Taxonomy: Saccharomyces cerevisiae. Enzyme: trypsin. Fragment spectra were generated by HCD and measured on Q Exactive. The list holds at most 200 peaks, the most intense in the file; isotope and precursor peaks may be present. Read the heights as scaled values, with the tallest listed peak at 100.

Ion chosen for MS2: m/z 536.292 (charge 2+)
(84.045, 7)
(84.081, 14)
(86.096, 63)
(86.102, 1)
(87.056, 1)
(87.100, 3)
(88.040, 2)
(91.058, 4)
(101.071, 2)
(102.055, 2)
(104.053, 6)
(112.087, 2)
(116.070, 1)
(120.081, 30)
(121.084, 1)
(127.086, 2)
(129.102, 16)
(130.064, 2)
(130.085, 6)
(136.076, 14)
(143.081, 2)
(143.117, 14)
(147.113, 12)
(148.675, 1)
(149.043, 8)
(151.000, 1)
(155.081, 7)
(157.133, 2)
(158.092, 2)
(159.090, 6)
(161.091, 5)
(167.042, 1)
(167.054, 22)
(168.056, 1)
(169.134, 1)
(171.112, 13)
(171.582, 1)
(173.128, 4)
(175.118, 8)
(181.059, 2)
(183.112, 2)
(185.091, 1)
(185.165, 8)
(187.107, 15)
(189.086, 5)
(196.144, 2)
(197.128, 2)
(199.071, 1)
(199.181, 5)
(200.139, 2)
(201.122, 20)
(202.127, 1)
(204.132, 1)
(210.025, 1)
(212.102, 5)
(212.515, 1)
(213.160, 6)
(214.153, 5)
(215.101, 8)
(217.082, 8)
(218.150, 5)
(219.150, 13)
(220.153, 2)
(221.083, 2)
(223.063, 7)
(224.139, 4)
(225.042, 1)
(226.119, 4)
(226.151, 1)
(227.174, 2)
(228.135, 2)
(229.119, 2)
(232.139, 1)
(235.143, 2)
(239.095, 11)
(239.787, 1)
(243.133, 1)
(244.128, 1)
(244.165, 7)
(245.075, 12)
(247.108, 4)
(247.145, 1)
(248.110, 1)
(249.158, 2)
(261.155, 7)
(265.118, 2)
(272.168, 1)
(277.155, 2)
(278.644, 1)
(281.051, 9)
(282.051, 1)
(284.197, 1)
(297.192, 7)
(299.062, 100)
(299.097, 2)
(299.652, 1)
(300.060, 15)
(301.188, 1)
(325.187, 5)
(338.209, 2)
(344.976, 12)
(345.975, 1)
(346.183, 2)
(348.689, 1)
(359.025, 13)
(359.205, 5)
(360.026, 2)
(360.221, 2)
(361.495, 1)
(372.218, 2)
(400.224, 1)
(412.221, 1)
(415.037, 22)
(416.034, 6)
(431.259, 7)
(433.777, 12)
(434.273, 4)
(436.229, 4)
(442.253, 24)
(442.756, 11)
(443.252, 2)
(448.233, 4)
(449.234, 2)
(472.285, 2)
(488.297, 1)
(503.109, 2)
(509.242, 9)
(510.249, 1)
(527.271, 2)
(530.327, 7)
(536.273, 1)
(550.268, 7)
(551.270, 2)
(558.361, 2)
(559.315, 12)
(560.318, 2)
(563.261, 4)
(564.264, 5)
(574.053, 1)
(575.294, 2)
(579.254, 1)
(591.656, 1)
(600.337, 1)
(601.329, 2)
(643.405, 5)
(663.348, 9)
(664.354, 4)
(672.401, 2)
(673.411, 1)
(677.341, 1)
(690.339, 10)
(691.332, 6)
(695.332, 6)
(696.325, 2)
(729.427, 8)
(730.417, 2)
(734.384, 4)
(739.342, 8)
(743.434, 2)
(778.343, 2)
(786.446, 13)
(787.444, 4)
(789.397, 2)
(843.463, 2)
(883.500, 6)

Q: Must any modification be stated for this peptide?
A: No, nothing to report.

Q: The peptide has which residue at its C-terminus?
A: Arginine (R)

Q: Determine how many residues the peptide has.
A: 11 residues.

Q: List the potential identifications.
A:
#1 TSPGGLSISPR (prob. 0.99)

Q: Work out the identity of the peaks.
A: {"86.096": "L/I immonium", "442.253": "y9²⁺", "786.446": "y8", "559.315": "y5", "442.756": "y9²⁺ iso1", "729.427": "y7", "175.118": "y1", "883.500": "y9", "161.091": "a2", "189.086": "b2", "359.205": "y3", "787.444": "y8 iso1", "87.100": "L/I immonium iso1", "672.401": "y6", "560.318": "y5 iso1", "158.092": "y1-NH3", "112.087": "R-NH3 immonium", "472.285": "y4", "272.168": "y2"}

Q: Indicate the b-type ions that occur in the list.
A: b2.

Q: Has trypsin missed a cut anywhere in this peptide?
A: No site was missed.

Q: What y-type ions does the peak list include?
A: y1, y2, y3, y4, y5, y6, y7, y8 and y9.

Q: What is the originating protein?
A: Metallothionein expression activator (ACE2, P21192), residues 384 to 394.